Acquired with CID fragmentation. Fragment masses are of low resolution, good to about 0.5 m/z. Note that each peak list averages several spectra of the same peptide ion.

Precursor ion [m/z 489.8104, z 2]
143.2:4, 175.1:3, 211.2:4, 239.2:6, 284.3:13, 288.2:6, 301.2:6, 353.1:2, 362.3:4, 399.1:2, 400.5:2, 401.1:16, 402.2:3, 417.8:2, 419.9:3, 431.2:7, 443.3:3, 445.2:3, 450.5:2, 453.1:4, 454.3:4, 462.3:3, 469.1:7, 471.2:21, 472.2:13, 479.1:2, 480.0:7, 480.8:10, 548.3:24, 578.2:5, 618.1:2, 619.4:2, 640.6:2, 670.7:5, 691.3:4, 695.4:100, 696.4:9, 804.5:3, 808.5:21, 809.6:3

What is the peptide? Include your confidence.
  VAIFFIIR (99%)

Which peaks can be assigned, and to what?
a2 = 143.2, y1 = 175.1, b3 = 284.3, y2 = 288.2, y3 = 401.1, y3 isotope = 402.2, b4 = 431.2, p-H2O++ = 480.8, y4 = 548.3, b5 = 578.2, b6 = 691.3, y5 = 695.4, y5 isotope = 696.4, b7 = 804.5, y6 = 808.5, y6 isotope = 809.6